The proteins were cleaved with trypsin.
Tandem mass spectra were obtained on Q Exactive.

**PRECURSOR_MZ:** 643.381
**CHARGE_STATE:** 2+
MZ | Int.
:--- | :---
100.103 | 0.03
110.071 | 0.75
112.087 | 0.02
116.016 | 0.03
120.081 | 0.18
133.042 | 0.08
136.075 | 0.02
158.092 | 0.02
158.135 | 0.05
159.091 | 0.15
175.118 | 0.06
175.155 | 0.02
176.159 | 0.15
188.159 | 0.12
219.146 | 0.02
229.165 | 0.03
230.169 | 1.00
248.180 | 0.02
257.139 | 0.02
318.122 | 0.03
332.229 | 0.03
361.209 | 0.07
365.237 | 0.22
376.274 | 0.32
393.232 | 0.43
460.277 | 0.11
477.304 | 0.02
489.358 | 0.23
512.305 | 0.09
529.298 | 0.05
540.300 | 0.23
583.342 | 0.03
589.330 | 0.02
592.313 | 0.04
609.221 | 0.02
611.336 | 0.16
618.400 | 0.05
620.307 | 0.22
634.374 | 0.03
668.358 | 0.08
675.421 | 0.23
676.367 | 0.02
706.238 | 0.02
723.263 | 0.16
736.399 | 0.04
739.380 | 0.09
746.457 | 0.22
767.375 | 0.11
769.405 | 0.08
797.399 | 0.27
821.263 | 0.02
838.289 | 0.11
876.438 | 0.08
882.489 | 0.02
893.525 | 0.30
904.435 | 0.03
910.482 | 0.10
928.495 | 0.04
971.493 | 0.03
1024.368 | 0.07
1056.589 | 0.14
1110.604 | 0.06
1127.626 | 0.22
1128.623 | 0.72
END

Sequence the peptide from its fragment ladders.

For the precursor at m/z 643.381 in charge state 2+, the neutral mass is 1284.747 Da.

y ladder as read from the C-terminus, with water plus a proton (19.018) as the base:
y1 376.274: +357.256 = K(+229.16)
y2 489.358: +113.084 = L/I
y3 618.400: +129.042 = E
y4 675.421: +57.021 = G
y5 746.457: +71.036 = A
y6 893.525: +147.068 = F
Between the last y ion and the whole peptide (MH+): 392.23 = Y with the terminal +229.16

b ladder, starting at 1.007 for a proton, read from the N-terminus:
b1 393.232: +392.225 = Y with the terminal +229.16
b2 540.300: +147.068 = F
b3 611.336: +71.036 = A
b4 668.358: +57.022 = G
b5 797.399: +129.041 = E
b6 910.482: +113.083 = L/I
The gap from the last b ion to the whole peptide (MH+, less water) is 357.26, which corresponds to K(+229.16)

Peptide: (tmt)-YFAGELK(tmt) | calculated mass: 1284.748 Da. Telling L from I takes more than these masses.

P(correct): 99%
Peaks accounted for:
| m/z | ion |
|---|---|
| 376.274 | y1 |
| 489.358 | y2 |
| 618.400 | y3 |
| 675.421 | y4 |
| 746.457 | y5 |
| 893.525 | y6 |
| 393.232 | b1 |
| 540.300 | b2 |
| 611.336 | b3 |
| 668.358 | b4 |
| 797.399 | b5 |
| 910.482 | b6 |
| 365.237 | a1 |
| 512.305 | a2 |
| 583.342 | a3 |
| 769.405 | a5 |
| 882.489 | a6 |
| 634.374 | parent-H2O 2+ |
| 120.081 | F immonium |
| 136.075 | Y immonium |
| 230.169 | intact tag |